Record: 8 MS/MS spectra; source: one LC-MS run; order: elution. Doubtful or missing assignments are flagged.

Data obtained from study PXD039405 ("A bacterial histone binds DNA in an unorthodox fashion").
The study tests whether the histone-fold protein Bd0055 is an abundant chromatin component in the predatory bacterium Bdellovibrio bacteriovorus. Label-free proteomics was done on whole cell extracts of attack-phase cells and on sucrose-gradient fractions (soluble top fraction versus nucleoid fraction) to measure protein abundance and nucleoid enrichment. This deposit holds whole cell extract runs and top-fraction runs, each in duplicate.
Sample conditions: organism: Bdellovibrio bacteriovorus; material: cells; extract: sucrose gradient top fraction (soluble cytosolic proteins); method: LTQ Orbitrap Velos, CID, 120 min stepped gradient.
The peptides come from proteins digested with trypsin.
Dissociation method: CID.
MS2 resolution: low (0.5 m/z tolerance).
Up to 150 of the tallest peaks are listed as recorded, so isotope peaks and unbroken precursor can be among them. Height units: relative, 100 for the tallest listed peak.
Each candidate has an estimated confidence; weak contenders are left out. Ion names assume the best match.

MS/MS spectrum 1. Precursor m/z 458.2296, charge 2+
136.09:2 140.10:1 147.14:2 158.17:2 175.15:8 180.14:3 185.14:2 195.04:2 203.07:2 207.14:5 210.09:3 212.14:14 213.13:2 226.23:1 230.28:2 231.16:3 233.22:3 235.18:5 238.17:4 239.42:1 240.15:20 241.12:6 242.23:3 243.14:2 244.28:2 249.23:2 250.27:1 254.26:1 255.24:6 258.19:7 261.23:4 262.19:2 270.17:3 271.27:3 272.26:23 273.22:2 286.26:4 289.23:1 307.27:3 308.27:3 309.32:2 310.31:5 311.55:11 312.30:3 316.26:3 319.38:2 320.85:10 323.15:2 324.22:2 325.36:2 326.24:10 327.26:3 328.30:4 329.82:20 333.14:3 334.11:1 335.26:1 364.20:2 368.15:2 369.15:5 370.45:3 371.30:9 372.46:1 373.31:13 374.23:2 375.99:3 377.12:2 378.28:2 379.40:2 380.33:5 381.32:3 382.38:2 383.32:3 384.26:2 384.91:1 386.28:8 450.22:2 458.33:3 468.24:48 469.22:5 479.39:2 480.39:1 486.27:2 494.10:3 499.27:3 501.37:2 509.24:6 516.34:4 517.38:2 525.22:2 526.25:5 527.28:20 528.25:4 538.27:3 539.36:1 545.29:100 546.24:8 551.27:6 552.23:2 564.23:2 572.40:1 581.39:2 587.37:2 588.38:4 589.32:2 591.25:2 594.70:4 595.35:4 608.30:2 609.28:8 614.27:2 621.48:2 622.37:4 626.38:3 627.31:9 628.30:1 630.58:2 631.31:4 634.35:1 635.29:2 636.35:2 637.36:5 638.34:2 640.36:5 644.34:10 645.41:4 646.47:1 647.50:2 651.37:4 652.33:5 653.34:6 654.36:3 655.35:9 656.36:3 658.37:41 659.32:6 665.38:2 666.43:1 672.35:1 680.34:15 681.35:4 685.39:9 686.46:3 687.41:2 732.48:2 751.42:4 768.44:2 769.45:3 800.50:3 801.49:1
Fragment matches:
mz,ion
175.15,y1
240.15,b2-H2O
255.24,y2-NH3
258.19,b2
272.26,y2
320.85,y6-H2O++
329.82,y6++
371.30,b3
372.46,b3 M+1
373.31,y3
374.23,y3 M+1
468.24,b4-H2O
526.25,b5-NH3
527.28,y5-H2O
545.29,y5
546.24,y5 M+1
626.38,b6-H2O
627.31,b6-NH3
628.30,b6-NH3 M+1
640.36,y6-H2O
644.34,b6
645.41,b6 M+1
658.37,y6
659.32,y6 M+1
769.45,y7-H2O
Peptide call: QELN(deam)GTPR (99%)
Mods: deamidation on N4 | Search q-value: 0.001 | Protein match: Uncharacterized protein (B9G79_17195, A0A1Z3NCH7) | Protein's organism: Bdellovibrio bacteriovorus | Precursor neutral mass: 914.445 Da | Order not shown by the fragments: Q1-E2, N4-G5

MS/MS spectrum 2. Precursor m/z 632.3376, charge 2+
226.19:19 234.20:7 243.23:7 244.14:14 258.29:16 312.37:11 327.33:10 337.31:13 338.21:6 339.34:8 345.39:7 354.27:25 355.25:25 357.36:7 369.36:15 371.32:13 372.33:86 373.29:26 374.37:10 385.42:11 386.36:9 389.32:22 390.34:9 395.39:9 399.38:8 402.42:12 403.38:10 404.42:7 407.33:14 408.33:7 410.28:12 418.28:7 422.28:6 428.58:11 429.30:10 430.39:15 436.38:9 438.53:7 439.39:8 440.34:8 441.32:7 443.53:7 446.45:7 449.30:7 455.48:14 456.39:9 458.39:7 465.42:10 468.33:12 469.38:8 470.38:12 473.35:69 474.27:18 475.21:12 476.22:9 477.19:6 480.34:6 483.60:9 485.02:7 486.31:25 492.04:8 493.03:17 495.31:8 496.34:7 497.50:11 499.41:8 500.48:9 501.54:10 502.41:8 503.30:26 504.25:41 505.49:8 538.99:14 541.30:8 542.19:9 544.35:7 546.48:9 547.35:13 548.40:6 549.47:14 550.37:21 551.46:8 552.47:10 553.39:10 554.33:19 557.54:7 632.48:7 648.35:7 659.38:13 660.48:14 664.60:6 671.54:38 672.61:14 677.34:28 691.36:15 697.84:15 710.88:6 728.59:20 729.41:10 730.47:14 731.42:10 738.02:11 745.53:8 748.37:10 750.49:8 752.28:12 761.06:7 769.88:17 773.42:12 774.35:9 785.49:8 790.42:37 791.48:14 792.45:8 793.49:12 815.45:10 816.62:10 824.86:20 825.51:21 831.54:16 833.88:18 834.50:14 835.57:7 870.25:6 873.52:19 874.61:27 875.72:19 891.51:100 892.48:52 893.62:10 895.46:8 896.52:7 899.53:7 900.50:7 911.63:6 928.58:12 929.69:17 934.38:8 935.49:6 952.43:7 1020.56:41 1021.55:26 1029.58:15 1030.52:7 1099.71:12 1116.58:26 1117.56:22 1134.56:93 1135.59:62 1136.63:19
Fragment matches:
mz,ion
226.19,b2-H2O
244.14,b2
354.27,y3-H2O
355.25,y3-NH3 or b3-H2O
372.33,y3
473.35,y4
474.27,y4 M+1
554.33,y5-H2O
671.54,y6
672.61,y6 M+1
773.42,b7-H2O
834.50,y7
835.57,y7 M+1
873.52,y8-H2O
891.51,y8
1020.56,y9
1021.55,y9 M+1
1135.59,y10
1136.63,y10 M+1
Peptide call: KN(deam)EGYVVTPQK (98%)
Mods: deamidation on N2 | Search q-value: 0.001 | Protein match: Lon protease (lon, Q6MH16) | Protein's organism: Bdellovibrio bacteriovorus | Precursor neutral mass: 1262.661 Da | Order not shown by the fragments: P9-K11

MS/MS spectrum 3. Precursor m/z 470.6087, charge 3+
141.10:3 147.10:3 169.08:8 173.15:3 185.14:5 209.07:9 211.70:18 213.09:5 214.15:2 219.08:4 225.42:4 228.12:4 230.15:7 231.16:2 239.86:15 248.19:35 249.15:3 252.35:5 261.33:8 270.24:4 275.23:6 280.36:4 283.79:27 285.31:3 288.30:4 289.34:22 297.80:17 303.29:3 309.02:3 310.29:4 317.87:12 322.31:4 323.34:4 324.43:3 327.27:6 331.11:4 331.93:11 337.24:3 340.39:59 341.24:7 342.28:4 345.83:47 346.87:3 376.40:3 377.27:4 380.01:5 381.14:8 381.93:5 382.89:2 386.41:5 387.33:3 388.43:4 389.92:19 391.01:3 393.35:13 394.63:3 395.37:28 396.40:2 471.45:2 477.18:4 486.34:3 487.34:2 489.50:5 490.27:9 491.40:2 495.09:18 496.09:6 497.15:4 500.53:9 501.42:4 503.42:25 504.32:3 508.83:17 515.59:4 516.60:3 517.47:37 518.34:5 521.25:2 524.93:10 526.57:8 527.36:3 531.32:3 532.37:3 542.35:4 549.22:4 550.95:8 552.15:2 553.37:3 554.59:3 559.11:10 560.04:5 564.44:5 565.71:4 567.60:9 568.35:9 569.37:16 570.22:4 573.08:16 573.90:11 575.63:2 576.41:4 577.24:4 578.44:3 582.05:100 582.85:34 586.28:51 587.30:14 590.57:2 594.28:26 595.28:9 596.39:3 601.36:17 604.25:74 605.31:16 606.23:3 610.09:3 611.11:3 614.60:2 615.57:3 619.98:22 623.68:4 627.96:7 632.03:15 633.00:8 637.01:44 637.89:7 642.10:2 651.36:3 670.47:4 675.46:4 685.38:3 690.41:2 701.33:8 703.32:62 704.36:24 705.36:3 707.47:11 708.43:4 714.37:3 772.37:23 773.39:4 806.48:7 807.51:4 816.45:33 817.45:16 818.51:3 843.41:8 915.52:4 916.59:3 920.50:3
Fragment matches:
mz,ion
147.10,y1
209.07,b2
248.19,y2
297.80,b5++
490.27,y4
491.40,y4 M+1
495.09,b4
496.09,b4 M+1
517.47,b9++
582.05,b10++
586.28,y5-H2O
587.30,y5-H2O M+1
594.28,b5
595.28,b5 M+1
601.36,y10++
604.25,y5
605.31,y5 M+1
637.01,y11++
703.32,y6
704.36,y6 M+1
707.47,b6
708.43,b6 M+1
806.48,b7
807.51,b7 M+1
816.45,y7
817.45,y7 M+1
915.52,y8
916.59,y8 M+1
920.50,b8
Peptide call: HATK(cam)VIVNLETK (90%)
Mods: carbamidomethylation on K4 | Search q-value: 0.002 | Precursor neutral mass: 1408.804 Da | Order not shown by the fragments: T3-K4

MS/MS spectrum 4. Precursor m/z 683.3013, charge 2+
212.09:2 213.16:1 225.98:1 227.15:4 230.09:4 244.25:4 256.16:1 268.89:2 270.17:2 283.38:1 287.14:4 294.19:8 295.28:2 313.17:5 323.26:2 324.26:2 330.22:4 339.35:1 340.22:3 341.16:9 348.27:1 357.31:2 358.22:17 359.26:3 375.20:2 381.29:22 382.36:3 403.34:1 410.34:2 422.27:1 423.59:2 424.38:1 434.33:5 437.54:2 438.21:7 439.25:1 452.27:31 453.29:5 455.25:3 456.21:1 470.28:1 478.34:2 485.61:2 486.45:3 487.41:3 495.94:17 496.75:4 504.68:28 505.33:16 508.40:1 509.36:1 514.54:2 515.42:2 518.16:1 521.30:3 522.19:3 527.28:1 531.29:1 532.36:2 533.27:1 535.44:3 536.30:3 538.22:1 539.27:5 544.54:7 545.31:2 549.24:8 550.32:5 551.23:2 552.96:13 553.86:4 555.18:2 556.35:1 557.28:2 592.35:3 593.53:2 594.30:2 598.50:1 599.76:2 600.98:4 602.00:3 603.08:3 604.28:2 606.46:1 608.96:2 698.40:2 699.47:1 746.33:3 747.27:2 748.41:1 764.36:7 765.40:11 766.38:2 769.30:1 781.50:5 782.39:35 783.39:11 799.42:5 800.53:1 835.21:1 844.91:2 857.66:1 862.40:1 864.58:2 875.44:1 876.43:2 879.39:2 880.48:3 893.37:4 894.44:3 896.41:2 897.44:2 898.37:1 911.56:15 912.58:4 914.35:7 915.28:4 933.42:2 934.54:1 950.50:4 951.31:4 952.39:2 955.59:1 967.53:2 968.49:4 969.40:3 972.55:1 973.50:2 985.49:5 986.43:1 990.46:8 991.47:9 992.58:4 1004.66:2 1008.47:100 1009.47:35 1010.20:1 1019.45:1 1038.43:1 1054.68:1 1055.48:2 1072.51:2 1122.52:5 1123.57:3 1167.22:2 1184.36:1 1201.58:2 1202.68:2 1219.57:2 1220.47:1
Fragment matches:
mz,ion
244.25,b3
294.19,y2
330.22,a4
340.22,b4-H2O
341.16,b4-NH3
358.22,b4
359.26,b4 M+1
381.29,y3
382.36,y3 M+1
434.33,y4-H2O
438.21,b5-NH3
439.25,b5-NH3 M+1
452.27,y4
453.29,y4 M+1
455.25,b5
495.94,y9-H2O++
504.68,y9++
549.24,y5-H2O
552.96,y10-H2O++
698.40,b7
764.36,y7-H2O
765.40,y7-NH3
766.38,y7-NH3 M+1
782.39,y7
783.39,y7 M+1
799.42,b8
800.53,b8 M+1
896.41,b9-H2O
897.44,b9-H2O M+1
911.56,y8
912.58,y8 M+1
914.35,b9
915.28,b9 M+1
985.49,b10
986.43,b10 M+1
990.46,y9-H2O
991.47,y9-NH3
992.58,y9-NH3 M+1
1008.47,y9
1009.47,y9 M+1
1122.52,y10
1123.57,y10 M+1
1201.58,b12-H2O
1202.68,b12-H2O M+1
Peptide call: AGDNPENTN(deam)ASFK (98%)
Mods: deamidation on N9 | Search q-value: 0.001 | Protein match: Uncharacterized protein (B9G79_05660, A0A1Z3N6I4) | Protein's organism: Bdellovibrio bacteriovorus | Precursor neutral mass: 1364.588 Da | Order not shown by the fragments: A1-D3, F12-K13

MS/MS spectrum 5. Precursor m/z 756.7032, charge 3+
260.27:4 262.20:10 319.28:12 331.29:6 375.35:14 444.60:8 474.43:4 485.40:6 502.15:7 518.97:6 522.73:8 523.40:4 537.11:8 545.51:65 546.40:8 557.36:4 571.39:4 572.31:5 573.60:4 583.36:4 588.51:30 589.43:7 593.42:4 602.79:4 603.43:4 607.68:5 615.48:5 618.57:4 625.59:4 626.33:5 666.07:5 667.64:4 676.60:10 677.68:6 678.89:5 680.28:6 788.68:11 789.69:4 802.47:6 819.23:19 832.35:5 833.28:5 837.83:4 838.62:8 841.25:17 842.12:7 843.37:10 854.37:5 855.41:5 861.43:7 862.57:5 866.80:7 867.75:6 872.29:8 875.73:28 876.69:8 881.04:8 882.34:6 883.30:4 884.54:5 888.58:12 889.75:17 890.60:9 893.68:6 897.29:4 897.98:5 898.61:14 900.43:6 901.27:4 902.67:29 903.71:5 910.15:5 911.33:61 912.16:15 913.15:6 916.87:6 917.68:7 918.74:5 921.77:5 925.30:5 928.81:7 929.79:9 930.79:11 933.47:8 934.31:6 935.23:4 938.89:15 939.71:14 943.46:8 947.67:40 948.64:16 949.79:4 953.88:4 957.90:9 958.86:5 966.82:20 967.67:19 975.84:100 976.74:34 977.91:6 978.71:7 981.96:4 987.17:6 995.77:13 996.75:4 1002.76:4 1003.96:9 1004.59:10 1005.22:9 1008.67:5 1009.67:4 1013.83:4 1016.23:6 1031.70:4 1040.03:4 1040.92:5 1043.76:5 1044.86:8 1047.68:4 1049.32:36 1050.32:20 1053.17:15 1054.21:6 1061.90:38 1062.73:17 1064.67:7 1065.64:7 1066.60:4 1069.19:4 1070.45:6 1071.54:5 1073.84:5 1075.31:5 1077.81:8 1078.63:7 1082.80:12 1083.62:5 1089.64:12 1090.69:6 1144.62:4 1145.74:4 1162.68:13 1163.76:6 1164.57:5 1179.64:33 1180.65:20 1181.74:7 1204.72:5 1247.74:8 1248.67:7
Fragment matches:
mz,ion
262.20,y2
319.28,b3
375.35,y3
474.43,y4
545.51,y9++
588.51,y5
589.43,y5 M+1
676.60,y11++
788.68,b7
789.69,b7 M+1
819.23,y13++
841.25,b14++
875.73,y14++
888.58,y7
911.33,y15++
917.68,b8
918.74,b8 M+1
947.67,b16++
975.84,y16++
1003.96,b17++
1049.32,y17++
1061.90,b18++
1064.67,b9
1077.81,y18++
1089.64,y9
1090.69,y9 M+1
1179.64,b10
1180.65,b10 M+1
1204.72,y10
Peptide call: NGFEALREFDSNK(cam)DNVIDK (70%) or NGFEALREFDSNKD(cam)NVIDK (5%)
Localization is not certain.
Precursor neutral mass: 2267.088 Da

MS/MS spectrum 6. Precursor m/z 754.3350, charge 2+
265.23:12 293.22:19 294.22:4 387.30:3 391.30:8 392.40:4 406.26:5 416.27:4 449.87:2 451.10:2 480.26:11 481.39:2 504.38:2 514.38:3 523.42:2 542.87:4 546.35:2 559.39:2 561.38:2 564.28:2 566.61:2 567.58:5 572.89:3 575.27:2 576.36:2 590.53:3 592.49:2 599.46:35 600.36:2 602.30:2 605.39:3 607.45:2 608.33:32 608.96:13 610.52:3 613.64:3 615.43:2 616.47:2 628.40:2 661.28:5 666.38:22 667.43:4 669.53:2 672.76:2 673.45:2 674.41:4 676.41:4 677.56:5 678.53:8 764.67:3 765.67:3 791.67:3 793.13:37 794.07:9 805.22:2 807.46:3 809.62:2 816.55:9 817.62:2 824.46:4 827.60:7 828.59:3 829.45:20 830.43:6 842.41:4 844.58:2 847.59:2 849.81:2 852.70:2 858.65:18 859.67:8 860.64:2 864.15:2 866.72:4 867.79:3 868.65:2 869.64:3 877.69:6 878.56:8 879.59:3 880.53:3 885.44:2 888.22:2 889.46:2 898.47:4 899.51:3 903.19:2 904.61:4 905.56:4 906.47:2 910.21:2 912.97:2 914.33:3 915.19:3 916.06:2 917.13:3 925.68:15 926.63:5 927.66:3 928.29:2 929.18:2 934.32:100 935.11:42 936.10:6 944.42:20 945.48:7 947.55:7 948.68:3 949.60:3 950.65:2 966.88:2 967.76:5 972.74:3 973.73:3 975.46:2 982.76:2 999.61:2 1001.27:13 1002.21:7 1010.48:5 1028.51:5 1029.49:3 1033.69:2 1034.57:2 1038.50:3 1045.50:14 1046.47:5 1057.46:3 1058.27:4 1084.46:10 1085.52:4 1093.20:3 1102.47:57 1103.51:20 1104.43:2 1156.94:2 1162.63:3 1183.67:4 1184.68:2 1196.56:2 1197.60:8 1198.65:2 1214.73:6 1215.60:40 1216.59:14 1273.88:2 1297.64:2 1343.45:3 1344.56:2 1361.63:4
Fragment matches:
mz,ion
265.23,a2
293.22,b2
294.22,y2
406.26,b3
480.26,y3
481.39,y3 M+1
546.35,b5-H2O
564.28,b5
599.46,y9-H2O++
608.33,y9++
661.28,b6-H2O
666.38,y4
667.43,y4 M+1
824.46,b7-H2O
829.45,y5
830.43,y5 M+1
842.41,b7
944.42,y6
945.48,y6 M+1
1010.48,b8-H2O
1045.50,y7
1046.47,y7 M+1
1084.46,y8-H2O
1102.47,y8
1103.51,y8 M+1
1196.56,b9-H2O
1197.60,y9-H2O
1215.60,y9
1216.59,y9 M+1
1361.63,b10
Peptide call: YEIGTDYWWM(ox)K (99%)
Mods: oxidation on M10 | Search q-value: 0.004 | Protein match: Peptide ABC transporter substrate-binding protein (B9G79_16565, A0A1Z3NDN3) | Protein's organism: Bdellovibrio bacteriovorus | Precursor neutral mass: 1506.655 Da | Order not shown by the fragments: Y1-E2

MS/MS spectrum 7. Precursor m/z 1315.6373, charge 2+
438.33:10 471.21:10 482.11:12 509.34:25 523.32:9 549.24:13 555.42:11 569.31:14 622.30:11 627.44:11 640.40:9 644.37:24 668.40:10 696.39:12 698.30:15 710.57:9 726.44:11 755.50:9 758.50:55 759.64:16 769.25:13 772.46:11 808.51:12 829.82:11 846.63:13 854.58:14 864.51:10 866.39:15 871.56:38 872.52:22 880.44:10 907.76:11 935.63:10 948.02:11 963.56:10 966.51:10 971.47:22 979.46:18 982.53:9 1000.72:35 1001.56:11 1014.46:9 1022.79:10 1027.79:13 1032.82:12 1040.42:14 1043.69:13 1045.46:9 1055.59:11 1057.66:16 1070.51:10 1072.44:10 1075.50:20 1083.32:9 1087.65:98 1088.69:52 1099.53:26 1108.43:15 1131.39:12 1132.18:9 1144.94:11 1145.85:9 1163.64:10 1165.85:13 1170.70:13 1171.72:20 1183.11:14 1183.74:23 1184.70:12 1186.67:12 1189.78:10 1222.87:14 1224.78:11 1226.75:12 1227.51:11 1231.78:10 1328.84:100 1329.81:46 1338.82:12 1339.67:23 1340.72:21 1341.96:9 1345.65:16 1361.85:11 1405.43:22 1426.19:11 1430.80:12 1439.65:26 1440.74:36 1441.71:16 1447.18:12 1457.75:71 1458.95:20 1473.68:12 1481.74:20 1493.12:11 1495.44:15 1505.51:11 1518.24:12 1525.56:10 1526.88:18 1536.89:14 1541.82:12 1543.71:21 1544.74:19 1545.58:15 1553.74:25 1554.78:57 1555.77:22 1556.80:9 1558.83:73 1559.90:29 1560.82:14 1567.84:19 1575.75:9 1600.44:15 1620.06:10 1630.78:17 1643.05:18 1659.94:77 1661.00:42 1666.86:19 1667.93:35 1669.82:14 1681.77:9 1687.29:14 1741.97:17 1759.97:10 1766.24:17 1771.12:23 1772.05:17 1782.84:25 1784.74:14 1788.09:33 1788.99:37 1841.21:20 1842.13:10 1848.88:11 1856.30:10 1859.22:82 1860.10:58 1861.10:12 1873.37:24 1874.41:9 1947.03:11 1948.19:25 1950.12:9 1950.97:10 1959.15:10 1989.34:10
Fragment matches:
mz,ion
569.31,b6-NH3
627.44,y5-NH3
644.37,y5
755.50,b8-NH3
758.50,y6
759.64,y6 M+1
772.46,b8
854.58,y7-NH3
871.56,y7
872.52,y7 M+1
971.47,b10
1000.72,y8
1001.56,y8 M+1
1055.59,b11-NH3
1072.44,b11
1087.65,y9
1088.69,y9 M+1
1165.85,y22++
1183.74,y10-NH3
1184.70,y10-NH3 M+1
1328.84,y12
1329.81,y12 M+1
1430.80,b15
1457.75,y13
1458.95,y13 M+1
1526.88,b16-NH3
1543.71,b16
1544.74,b16 M+1
1558.83,y14
1559.90,y14 M+1
1630.78,b17
1659.94,y15
1661.00,y15 M+1
1741.97,b18-H2O
1759.97,b18
1788.09,y16
1788.99,y16 M+1
1859.22,y17
1860.10,y17 M+1
Peptide call: NAN(deam)DGISVAQTTEGALSEINNNLQR (55%) or N(deam)ANDGISVAQTTEGALSEINNNLQR (25%) or NANDGISVAQ(deam)TTEGALSEINNNLQR (15%)
Localization is not certain.
Protein match: Flagellin (fliC, P04949) | Protein's organism: Escherichia coli | Precursor neutral mass: 2629.260 Da

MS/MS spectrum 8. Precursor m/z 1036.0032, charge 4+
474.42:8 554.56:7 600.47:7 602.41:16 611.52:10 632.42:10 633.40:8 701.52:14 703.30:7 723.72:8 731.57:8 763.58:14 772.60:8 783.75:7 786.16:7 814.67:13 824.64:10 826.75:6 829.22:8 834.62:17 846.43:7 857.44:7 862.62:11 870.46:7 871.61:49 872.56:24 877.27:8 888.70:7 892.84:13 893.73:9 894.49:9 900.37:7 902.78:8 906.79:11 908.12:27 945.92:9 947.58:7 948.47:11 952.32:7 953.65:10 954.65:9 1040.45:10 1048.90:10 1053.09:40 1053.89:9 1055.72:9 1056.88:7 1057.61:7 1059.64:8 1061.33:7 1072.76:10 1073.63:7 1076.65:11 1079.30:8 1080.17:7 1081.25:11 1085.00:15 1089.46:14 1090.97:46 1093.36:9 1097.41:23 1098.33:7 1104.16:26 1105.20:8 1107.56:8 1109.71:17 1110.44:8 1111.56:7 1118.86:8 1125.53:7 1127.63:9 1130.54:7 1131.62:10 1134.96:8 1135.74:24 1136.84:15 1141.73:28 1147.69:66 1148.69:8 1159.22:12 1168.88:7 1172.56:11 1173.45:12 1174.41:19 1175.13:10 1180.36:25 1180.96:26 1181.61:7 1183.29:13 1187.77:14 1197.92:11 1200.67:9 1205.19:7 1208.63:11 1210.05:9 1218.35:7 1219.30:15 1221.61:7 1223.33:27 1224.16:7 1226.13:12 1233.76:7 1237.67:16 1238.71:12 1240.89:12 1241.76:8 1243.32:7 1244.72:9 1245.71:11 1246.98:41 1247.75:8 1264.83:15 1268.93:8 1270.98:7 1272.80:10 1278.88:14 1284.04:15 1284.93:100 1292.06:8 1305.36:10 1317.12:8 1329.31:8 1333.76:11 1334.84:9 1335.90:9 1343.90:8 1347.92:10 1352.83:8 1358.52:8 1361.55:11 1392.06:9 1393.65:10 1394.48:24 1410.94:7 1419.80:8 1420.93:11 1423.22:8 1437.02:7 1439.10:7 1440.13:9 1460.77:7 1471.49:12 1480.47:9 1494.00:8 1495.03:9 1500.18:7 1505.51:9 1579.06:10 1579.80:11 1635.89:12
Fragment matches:
mz,ion
474.42,y4
602.41,y5
701.52,y6
814.67,y7
871.61,y8
872.56,y8 M+1
1090.97,b28+++
1131.62,y10
1147.69,b30+++ or b19++
1243.32,y22++
1245.71,y11
1246.98,b33+++
1284.93,b34+++
1305.36,b22++
1419.80,y13
1635.89,b28++
Peptide call: DN(deam)PYSHHQEIPSYSFNYLTADQLSSNFIGIVQAIDR (35%) or DNPYSHHQEIPSYSFNYLTADQLSSNFIGIVQAIDR at M+1 (20%) or DNPYSHHQEIPSYSFN(deam)YLTADQLSSNFIGIVQAIDR (20%) or DNPYSHHQ(deam)EIPSYSFNYLTADQLSSNFIGIVQAIDR (10%)
Precursor neutral mass: 4139.984 Da